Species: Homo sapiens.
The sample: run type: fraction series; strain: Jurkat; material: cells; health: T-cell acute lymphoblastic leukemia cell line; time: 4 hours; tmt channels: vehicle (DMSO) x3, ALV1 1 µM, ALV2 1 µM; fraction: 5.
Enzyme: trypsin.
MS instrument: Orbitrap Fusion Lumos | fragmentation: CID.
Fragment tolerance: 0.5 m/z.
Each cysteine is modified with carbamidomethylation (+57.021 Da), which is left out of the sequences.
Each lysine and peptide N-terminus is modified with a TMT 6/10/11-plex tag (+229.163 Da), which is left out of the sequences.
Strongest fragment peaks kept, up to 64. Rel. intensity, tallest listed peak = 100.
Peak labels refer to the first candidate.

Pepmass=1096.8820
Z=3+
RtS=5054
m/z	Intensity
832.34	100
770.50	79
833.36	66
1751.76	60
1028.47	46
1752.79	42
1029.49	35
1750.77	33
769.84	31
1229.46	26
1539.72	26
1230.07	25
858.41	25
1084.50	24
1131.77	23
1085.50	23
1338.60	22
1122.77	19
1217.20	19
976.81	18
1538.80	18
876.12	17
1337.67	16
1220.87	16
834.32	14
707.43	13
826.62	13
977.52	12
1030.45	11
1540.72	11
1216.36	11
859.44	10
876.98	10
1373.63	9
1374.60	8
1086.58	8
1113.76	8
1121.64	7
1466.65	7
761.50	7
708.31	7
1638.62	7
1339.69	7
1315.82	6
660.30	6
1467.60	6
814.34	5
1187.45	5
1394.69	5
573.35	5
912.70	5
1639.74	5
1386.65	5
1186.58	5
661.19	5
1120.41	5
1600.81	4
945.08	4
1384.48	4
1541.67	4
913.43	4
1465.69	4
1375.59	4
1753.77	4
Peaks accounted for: b(4) at 573.35 | b(5) at 660.30 | y(17)(2+) at 769.84 | y(9)-18 at 814.34 | y(18)(2+) at 826.62 | y(9) at 832.34 | y(9) 13C at 833.36 | b(7) at 858.41 | b(7) 13C at 859.44 | b(17)(2+) at 876.12 | y(20)(2+) at 912.70 | y(10)-18 at 913.43 | y(22)(2+) at 976.81 | y(11) at 1028.47 | y(11) 13C at 1029.49 | b(9) at 1084.50 | y(13) at 1186.58 | y(27)(2+) at 1216.36 | b(25)(2+) at 1229.46 | b(12) at 1337.67 | b(13) at 1394.69 | b(14) at 1465.69 | y(17) at 1538.80 | b(17) at 1750.77
Interpretation: GQASSPTPEPGVGAGDLPGPTSAPVPSGSQSGGR
Reliability: 0.90
Other possibilities: nothing close
Mass error: +0.6 ppm
Bond coverage: 12 of 33